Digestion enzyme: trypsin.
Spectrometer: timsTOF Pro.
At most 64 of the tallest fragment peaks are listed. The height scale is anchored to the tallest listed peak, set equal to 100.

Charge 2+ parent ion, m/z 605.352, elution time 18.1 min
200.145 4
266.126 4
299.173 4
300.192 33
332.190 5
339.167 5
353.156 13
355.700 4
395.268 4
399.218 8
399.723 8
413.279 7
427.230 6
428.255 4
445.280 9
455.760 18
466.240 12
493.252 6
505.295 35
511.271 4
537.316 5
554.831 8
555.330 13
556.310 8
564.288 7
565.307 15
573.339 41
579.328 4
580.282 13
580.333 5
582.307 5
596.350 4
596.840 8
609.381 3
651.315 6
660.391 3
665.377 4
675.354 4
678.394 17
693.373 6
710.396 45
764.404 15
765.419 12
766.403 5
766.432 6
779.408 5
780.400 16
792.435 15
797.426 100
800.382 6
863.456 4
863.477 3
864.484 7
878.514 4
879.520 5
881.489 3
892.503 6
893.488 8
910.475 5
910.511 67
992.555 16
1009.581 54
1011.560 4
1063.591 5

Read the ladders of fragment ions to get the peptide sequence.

With m/z 605.352 and charge 2+, the precursor has a neutral mass of 1208.689 Da.

y series read C-terminus first; origin at water plus a proton (19.018):
y? 332.190: +313.172 = an unassigned stretch
y? 445.280: +113.090 = L/I
y? 573.339: +128.059 = Q
y? 710.396: +137.057 = H
y? 797.426: +87.030 = S
y? 910.511: +113.085 = L/I
y? 1009.581: +99.070 = V
From: last y ion; to: whole peptide (MH+); difference: 200.12 = a mass that would fit L/I + S, or T + V

b series, N-terminal residue first, counted from a proton (1.007):
b? 300.192: +299.185 = an unassigned stretch
b? 413.279: +113.087 = L/I
b? 765.419: +352.140 = an unassigned stretch
b? 878.514: +113.095 = L/I
b? 992.555: +114.041 = N
b? 1063.591: +71.036 = A
From: last b ion; to: whole peptide (MH+ - H2O); difference: 128.10 = K

These steps get as far as <200.12>VLSHQLNAK, leaving the gaps open. Each L may be isoleucine.

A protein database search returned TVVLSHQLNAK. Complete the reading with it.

Gap 200.12 -> TV (200.116)
The whole peptide comes to 1208.688 Da, against 1208.689 measured.

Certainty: 99%
Fragment ions: 332.190 is y3 +NAK, 445.280 is y4 +L, 573.339 is y5 +Q, 710.396 is y6 +H, 355.700 is y6(2+), 797.426 is y7 +S, 399.218 is y7(2+), 910.511 is y8 +L, 455.760 is y8(2+), 1009.581 is y9 +V, 505.295 is y9(2+), 554.831 is y10(2+) +V, 300.192 is b3 +TVV, 413.279 is b4 +L, 765.419 is b7 +SHQ, 878.514 is b8 +L, 992.555 is b9 +N, 1063.591 is b10 +A, 428.255 is y4-NH3, 556.310 is y5-NH3, 693.373 is y6-NH3, 779.408 is y7-H2O, 780.400 is y7-NH3, 892.503 is y8-H2O, 893.488 is y8-NH3, 395.268 is b4-H2O, 596.350 is precursor-H2O(2+), 596.840 is precursor-NH3(2+), 266.126 is int HQ, 299.173 is int LNA, 353.156 is int SHQ, 427.230 is int QLNA, 466.240 is int LSHQ, 493.252 is int HQLN, 399.723 is y7(2+)+i